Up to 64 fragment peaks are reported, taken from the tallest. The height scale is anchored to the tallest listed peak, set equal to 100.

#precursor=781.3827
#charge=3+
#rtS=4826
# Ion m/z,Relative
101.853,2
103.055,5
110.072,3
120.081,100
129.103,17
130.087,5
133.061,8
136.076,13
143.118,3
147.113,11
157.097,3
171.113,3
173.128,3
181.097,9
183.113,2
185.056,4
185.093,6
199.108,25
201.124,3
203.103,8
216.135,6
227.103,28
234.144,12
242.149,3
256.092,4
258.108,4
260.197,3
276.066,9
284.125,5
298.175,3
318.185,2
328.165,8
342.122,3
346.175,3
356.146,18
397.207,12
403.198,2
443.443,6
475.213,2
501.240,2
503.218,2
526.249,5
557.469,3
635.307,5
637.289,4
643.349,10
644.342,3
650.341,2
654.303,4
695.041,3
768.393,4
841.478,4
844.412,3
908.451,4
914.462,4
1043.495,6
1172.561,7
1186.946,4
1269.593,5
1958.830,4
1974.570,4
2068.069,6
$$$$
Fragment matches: 147.113 y_1 +K, 234.144 y_2 +S, 397.207 y_3 +Y, 199.108 y_3(2+), 526.249 y_4 +E, 654.303 y_5 +Q, 914.462 y_7 +FL, 1043.495 y_8 +E, 1172.561 y_9 +E, 1269.593 y_10 +P, 635.307 y_10(2+), 185.093 b_2 +SP, 298.175 b_3 +L, 643.349 b_6 +PTF, 129.103 y_1-H2O, 130.087 y_1-NH3, 216.135 y_2-H2O, 637.289 y_5-NH3, 908.451 b_9-H2O, 157.097 a_2, 227.103 internal PE, 242.149 internal LQ, 258.108 internal QE, 284.125 internal PEG, 328.165 internal PTF-H2O, 346.175 internal PTF, 356.146 internal PEE, 120.081 F immonium, 136.076 Y immonium
First choice: SPLPTFPEGFPEEFLQEYSK
Estimated probability: 0.99
Modifications: none | Formula: C111H156N22O34 | Theoretical neutral mass: 2341.1154 Da | Mass error: +4.6 ppm | Explained intensity: 72% | Bonds covered: 12 of 19 | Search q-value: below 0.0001 | Source protein: Phosphopentomutase (deoB, A0AAE6M909) | Precursor neutral mass: 2341.126 Da | Stretches of unproven order: S1-P2, P4-F6, P7-F10, F14-L15

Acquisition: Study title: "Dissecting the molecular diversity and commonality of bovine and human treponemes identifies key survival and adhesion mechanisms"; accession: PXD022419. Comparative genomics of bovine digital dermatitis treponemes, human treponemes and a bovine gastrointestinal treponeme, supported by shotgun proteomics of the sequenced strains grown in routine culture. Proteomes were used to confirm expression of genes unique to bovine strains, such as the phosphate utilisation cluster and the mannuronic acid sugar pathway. Sample conditions: material: cell pellet. The protein sample was treated with trypsin for digestion. MS used: Q Exactive.